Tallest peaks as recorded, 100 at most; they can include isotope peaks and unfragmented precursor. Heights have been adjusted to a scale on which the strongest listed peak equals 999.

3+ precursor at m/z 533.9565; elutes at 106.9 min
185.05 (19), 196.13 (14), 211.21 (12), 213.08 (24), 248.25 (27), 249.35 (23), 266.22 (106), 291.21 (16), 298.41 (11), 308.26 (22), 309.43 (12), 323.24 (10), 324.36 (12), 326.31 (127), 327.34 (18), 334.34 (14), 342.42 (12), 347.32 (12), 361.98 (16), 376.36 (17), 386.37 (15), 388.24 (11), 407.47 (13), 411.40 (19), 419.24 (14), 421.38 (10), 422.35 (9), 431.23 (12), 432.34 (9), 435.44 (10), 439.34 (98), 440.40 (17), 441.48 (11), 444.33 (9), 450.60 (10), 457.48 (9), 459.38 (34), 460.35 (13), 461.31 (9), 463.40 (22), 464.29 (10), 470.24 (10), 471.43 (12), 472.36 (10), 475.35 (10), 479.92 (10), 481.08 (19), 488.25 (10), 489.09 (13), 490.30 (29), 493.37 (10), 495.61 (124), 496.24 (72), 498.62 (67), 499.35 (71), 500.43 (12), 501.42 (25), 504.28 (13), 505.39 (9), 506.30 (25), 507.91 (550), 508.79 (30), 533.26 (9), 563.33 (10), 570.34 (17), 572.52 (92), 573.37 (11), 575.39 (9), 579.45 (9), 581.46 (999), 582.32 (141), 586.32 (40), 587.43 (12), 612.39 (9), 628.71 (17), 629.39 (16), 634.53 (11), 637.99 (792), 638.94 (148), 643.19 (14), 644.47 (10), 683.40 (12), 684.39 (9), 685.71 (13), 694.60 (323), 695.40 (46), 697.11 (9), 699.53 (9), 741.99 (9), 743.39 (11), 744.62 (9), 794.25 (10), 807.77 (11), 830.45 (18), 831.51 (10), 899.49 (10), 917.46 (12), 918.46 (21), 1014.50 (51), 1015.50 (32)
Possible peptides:
1. DPILFPSFIH[+57.0215]TQK, favoured, 70%
Peak assignments:
581.46,y9²⁺
637.99,y10²⁺
507.91,y8²⁺
694.60,y11²⁺
326.31,b3
495.61,y12³⁺
439.34,b4
572.52,y9-H2O²⁺
1014.50,y8
586.32,b5
1015.50,y8 13C
213.08,b2
463.40,y11³⁺
308.26,b3-H2O
440.40,b4 13C
587.43,b5 13C

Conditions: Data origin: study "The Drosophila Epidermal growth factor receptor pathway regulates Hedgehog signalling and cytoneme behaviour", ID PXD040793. Origin (species): Drosophila melanogaster. Conditions of this sample: material: whole larvae; genotype: act-Gal4, Gal80ts > UAS-Ihog-RFP; treatment: RFP-Trap pull-down of Ihog-RFP; time: 18 h transgene expression; extract: RFP-Trap immunoprecipitate. Protease: trypsin. The measurements used LTQ Orbitrap Velos as the mass spectrometer and CID for fragmentation. Fragment tolerance: 0.5 m/z.